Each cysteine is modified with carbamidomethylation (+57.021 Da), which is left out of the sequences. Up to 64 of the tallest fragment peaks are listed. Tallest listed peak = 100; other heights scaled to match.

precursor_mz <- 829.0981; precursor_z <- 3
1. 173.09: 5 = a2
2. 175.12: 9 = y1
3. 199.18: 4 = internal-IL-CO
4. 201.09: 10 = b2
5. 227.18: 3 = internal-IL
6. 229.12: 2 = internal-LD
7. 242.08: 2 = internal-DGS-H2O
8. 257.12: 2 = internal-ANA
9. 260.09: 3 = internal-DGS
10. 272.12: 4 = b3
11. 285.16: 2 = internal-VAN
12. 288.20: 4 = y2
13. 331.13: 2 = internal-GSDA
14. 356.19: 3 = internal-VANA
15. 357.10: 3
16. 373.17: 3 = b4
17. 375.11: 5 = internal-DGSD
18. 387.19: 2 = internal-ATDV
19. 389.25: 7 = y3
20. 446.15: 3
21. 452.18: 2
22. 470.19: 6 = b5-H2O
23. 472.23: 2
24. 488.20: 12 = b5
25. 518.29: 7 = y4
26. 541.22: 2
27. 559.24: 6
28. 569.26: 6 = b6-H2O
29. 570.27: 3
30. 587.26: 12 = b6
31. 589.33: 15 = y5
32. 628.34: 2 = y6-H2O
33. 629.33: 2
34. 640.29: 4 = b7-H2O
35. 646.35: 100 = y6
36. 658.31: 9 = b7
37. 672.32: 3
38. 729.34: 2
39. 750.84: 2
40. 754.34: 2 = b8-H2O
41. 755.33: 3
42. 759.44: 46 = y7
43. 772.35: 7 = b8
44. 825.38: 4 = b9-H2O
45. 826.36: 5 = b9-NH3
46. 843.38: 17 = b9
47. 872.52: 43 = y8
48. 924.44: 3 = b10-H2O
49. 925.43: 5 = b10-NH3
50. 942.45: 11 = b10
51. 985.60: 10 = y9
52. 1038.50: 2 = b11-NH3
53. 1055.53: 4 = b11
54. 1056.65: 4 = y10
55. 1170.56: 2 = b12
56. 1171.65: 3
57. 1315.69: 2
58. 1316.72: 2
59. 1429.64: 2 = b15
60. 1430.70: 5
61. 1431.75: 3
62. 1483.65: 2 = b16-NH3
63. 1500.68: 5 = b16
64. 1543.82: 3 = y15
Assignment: AEATDVANAVLDGSDAILLGAETLR, probability 99%
Modifications: none
Monoisotopic mass: 2484.2708 Da
Mass error: +0.7 ppm
Matched intensity: 89%
Backbone bonds with an ion: 21 of 24
Precursor neutral mass: 2484.272 Da
Residues the ladder does not order: A1-E2, G13-D15

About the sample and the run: Digested with trypsin. Mass spectrometer used: Q Exactive.